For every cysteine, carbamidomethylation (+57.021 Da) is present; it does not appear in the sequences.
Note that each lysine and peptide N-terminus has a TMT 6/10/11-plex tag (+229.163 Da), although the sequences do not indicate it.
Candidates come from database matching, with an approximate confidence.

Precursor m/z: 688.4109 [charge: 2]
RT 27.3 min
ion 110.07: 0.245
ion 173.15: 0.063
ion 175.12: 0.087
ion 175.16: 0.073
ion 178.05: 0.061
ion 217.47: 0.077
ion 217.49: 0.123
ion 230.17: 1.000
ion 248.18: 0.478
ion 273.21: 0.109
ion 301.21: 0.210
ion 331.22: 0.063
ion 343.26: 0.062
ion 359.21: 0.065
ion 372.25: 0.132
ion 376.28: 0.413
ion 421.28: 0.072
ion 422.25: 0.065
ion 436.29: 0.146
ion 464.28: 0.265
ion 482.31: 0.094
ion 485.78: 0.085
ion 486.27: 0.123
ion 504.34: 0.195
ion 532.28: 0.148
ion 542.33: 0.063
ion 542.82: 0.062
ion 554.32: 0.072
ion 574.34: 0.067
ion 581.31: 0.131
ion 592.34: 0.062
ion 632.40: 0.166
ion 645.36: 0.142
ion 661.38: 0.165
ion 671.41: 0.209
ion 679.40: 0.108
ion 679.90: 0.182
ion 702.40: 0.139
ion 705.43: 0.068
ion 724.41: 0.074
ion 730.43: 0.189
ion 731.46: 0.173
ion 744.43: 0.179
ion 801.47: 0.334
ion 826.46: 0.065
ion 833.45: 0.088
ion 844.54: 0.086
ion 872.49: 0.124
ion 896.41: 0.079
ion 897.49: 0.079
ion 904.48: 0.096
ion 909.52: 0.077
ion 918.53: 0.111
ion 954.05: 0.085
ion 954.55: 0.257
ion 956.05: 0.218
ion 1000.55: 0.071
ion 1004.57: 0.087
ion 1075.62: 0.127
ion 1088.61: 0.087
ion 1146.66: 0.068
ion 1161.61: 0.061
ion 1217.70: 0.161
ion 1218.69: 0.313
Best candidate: AACLVQQK - 99%
Modifications: only the fixed ones | Share of listed intensity explained: 39% | Bond coverage: 7 of 7 | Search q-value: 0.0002 | From protein: Ankyrin repeat and IBR domain-containing protein 1 (Ankib1, D4A731) | Location: 714-721 | Organism: Rattus norvegicus
Peaks accounted for: 230.17 is cleaved tag, 273.21 is a1, 301.21 is b1, 372.25 is b2, 376.28 is y1, 504.34 is y2, 532.28 is b3, 632.40 is y3, 645.36 is b4, 679.40 is parent-H2O++, 679.90 is parent-NH3++, 731.46 is y4, 744.43 is b5, 844.54 is y5, 872.49 is b6, 1000.55 is b7, 1004.57 is y6, 1075.62 is y7

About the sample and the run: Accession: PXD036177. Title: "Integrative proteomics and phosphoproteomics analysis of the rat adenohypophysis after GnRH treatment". The material is from Rattus norvegicus. Sample details: material: adenohypophysis; multiplexed conditions: negative control and GnRH (gonadorelin) treated. Proteolytic enzyme: trypsin. Mass spectrometer: Q Exactive HF. Fragmentation method: HCD.